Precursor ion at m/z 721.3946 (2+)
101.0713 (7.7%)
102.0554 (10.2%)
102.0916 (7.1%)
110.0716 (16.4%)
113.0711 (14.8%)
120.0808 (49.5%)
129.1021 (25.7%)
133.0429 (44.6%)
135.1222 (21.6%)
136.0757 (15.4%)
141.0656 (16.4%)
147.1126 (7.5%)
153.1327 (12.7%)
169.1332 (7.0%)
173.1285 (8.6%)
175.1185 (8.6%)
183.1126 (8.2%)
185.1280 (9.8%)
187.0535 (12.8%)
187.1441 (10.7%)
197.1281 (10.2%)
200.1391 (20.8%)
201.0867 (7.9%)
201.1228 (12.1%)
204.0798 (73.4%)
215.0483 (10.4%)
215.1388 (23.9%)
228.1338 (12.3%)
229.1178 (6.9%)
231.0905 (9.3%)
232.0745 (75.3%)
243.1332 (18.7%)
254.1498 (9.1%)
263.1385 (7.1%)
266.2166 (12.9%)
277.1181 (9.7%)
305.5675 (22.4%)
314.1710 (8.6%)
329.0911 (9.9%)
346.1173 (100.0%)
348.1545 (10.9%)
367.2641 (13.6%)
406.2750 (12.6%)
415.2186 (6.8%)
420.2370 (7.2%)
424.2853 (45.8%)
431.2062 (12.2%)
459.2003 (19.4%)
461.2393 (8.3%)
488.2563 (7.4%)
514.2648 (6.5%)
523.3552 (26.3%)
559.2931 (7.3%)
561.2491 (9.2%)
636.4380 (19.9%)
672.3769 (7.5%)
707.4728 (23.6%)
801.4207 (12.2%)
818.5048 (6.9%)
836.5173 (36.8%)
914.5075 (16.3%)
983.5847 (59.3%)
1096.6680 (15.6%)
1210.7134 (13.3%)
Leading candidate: C(+57.02)ANLFEALVGTLK(+6.02) (almost certain, 99%)
Mods: carbamidomethylation on C1 and a heavy SILAC label on K13 | Mass error: +0.3 ppm | Matched intensity: 72% | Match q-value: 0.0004 | Protein match: Costars family protein ABRACL (Abracl, Q4KML4) | Location: 39-51 | Organism: Mus musculus | Order taken from the database: C1-A2
Peaks accounted for:
- 102.0554: immonium E
- 120.0808: immonium F
- 133.0429: a1
- 135.1222: y1-H2O
- 153.1327: y1
- 185.1280: internal-AL
- 187.1441: internal-TL-CO
- 197.1281: internal-TL-H2O
- 200.1391: internal-NL-CO
- 201.0867: internal-EA
- 204.0798: a2
- 215.1388: internal-TL
- 228.1338: internal-NL
- 232.0745: b2
- 266.2166: y2
- 277.1181: internal-FE
- 314.1710: internal-EAL
- 329.0911: b3-NH3
- 346.1173: b3
- 348.1545: internal-FEA
- 367.2641: y3
- 406.2750: y4-H2O
- 424.2853: y4
- 431.2062: a4
- 459.2003: b4
- 461.2393: internal-LFEA
- 523.3552: y5
- 636.4380: y6
- 707.4728: y7
- 818.5048: y8-H2O
- 836.5173: y8
- 983.5847: y9
- 1096.6680: y10
- 1210.7134: y11

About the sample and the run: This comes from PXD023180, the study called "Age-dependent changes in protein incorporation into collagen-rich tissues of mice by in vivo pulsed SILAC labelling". Organism of origin: Mus musculus. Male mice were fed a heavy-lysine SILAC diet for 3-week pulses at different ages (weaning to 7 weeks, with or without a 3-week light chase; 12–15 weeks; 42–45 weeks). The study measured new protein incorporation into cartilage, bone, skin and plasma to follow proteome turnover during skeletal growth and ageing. Sample conditions: treatment: pulsed SILAC heavy lysine diet. Proteins were cut into peptides with trypsin. Fragmentation was done with HCD.